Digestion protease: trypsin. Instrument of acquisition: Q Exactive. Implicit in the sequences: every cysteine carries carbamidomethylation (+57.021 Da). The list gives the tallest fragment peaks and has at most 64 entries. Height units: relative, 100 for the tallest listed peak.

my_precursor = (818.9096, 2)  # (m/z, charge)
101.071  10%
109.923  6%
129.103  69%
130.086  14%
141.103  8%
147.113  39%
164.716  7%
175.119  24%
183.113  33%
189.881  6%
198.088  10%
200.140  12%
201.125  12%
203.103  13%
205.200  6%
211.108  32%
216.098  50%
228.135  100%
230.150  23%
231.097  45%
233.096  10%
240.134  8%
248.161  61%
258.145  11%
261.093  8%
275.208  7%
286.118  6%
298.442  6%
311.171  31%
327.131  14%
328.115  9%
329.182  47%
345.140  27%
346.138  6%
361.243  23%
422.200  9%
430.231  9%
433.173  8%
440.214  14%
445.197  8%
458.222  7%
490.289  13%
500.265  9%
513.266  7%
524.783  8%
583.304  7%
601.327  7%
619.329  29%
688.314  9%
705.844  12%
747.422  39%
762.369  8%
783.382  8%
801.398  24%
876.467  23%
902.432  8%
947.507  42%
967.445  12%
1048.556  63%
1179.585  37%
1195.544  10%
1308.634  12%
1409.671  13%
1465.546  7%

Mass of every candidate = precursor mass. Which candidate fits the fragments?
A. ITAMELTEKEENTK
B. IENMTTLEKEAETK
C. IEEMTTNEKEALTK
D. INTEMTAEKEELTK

The answer is D. Matched b and y ions per candidate: 3 for A, 6 for B, 4 for C and 17 for D.

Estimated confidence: 99%
Fragment ions: 129.10 -> y1-H2O | 130.09 -> y1-NH3 | 147.11 -> y1 | 198.09 -> int. NT-H2O | 200.14 -> a2 | 203.10 -> int. TE-CO | 211.11 -> b2-NH3 | 216.10 -> int. NT | 228.14 -> b2 | 230.15 -> y2-H2O | 231.10 -> int. TE | 233.10 -> int. MT | 240.13 -> int. EK-H2O | 248.16 -> y2 | 258.15 -> int. EK | 311.17 -> b3-H2O | 327.13 -> int. NTE-H2O | 329.18 -> b3 | 345.14 -> int. NTE | 361.24 -> y3 | 430.23 -> y7-NH3^2 | 433.17 -> int. EMTA | 440.21 -> b4-H2O | 458.22 -> b4 | 490.29 -> y4 | 524.78 -> y9^2 | 601.33 -> y5-H2O | 619.33 -> y5 | 747.42 -> y6 | 762.37 -> y13^2 | 876.47 -> y7 | 947.51 -> y8 | 1048.56 -> y9 | 1179.59 -> y10 | 1308.63 -> y11 | 1409.67 -> y12